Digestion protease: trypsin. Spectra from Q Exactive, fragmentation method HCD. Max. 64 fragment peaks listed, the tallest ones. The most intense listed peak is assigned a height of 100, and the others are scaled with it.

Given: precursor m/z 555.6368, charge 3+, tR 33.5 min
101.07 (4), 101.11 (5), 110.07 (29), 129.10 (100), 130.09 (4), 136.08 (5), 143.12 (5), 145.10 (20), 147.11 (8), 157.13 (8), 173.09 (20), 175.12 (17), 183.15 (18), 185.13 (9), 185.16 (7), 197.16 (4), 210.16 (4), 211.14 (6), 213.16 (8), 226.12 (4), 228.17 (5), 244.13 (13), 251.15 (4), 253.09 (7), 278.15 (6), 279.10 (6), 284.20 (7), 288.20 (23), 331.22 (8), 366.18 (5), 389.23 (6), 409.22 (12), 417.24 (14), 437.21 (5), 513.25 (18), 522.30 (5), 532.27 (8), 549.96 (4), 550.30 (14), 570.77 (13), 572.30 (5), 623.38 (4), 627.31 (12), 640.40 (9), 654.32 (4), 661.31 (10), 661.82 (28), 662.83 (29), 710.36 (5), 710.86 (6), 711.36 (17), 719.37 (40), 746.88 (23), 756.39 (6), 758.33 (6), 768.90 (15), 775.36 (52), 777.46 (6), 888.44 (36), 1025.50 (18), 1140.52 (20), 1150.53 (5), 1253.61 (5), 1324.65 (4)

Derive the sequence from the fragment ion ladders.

The precursor appears at m/z 555.6368 with charge 3+; its neutral mass is 1663.889 Da.

y series, C-terminal residue first, counted from water plus a proton (19.018):
y1 175.12: +156.10 = R
y2 288.20: +113.08 = L/I
y3 417.24: +129.04 = tentatively E
y4 532.27: +115.03 = D
y5 661.31: +129.04 = E
y6 775.36: +114.05 = N
y7 888.44: +113.08 = L/I
y8 1025.50: +137.06 = H
y9 1140.52: +115.02 = D
y10 1253.61: +113.09 = L/I
y11 1324.65: +71.04 = A
The gap from the last y ion to the whole peptide (MH+) is 340.25, which corresponds to a stretch of undetermined residues

b ions: N-terminus first, starting mass one proton (1.007):
b2 228.17: +227.16 = maybe K + V; order not shown
b(n) 640.40: +412.23 = a stretch of undetermined residues
b(n) 777.46: +137.06 = H

Across the two ladders, b 228.17 to the complement of y 1324.65: 113.08 = L/I

Reading, N- to C-terminus: [227.16]LALDHLNED[129.04]LR (unresolved stretches are given as masses). I and L are not distinguished.

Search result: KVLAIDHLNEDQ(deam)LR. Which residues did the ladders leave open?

227.16: KV, 227.163 by calculation
129.04: Q(deam), 129.043 by calculation
The peptide's calculated mass is 1663.889 Da.

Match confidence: confident
Peaks accounted for: a1 (101.11), imm. H (110.07), LA-28 internal (157.13), y1 (175.12), LA internal (185.13), VL-28 internal (185.16), b2-18 (210.16), b2-17 (211.14), VL internal (213.16), b2 (228.17), HL internal (251.15), DH internal (253.09), VLA internal (284.20), y2 (288.20), IDH internal (366.18), b7^2 (389.23), y3 (417.24), AIDH internal (437.21), y8^2 (513.25), y4 (532.27), parent-17^3 (549.96), y9^2 (570.77), b6-17 (623.38), y10^2 (627.31), b6 (640.40), y11-17^2 (654.32), y5 (661.31), y11^2 (662.83), y12-18^2 (710.36), y12-17^2 (710.86), y12^2 (719.37), y6-17 (758.33), y13^2 (768.90), y6 (775.36), b7 (777.46), y7 (888.44), y8 (1025.50), y9 (1140.52), y10 (1253.61), y11 (1324.65)